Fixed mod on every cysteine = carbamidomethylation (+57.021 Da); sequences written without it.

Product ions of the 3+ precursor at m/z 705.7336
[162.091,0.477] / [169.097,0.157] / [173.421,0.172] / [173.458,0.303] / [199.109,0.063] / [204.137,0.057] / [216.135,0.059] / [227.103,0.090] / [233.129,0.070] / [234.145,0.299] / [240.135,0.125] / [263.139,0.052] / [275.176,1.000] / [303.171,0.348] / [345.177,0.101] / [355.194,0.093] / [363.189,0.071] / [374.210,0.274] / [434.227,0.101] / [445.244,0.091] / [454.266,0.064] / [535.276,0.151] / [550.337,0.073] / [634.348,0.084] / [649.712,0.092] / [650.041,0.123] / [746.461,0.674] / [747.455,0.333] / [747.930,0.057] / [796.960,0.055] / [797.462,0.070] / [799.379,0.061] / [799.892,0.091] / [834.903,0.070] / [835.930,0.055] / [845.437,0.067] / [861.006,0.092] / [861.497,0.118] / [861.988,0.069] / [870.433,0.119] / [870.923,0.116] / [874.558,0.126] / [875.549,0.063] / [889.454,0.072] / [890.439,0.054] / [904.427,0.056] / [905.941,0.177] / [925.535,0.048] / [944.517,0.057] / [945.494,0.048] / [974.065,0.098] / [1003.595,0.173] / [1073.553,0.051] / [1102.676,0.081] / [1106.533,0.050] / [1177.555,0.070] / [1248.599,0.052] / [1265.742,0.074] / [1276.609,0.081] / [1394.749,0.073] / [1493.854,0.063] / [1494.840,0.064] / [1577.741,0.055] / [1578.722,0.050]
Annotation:
* 550.337 = y4
* 746.461 = y6 +PV
* 874.558 = y7 +K
* 1003.595 = y8 +E
* 1102.676 = y9 +V
* 1265.742 = y10 +Y
* 1394.749 = y11 +E
* 1493.854 = y12 +V
* 796.960 = y13 2+ +V
* 861.006 = y14 2+ +K
* 925.535 = y15 2+ +E
* 974.065 = y16 2+ +P
* 649.712 = y16 3+
* 169.097 = b2 +PA
* 303.171 = b6-NH3 2+
* 650.041 = y16 3+ iso1
* 797.462 = y13 2+ iso1
Top hit: PAPEKVVEYVEKPVIVYR
ID confidence: 0.99
Modified residues: none
Calculated mass: 2114.1776 Da
Precursor error: +0.7 ppm
Intensity explained: 29%
Bond coverage: 12 of 17
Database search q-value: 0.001
Cleavage: one end was not made by the enzyme
Order taken from the database: P1-A2, P13-V14, I15-R18

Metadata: Source organism: Fusobacterium nucleatum subsp. nucleatum ATCC 23726. The study maps the RNA landscape of Fusobacterium nucleatum and tests the regulatory sRNA FoxI by proteomics. Total protein or outer membrane fractions were analysed from bacteria carrying an empty vector, a FoxI overexpression plasmid, or a plasmid expressing the mutant FoxI-3C, with a gel region of interest analysed. Recorded for this sample: strain: ATCC 23726. Peptides were produced with trypsin as the protease. MS2 spectra: HCD, acquired on Orbitrap Fusion.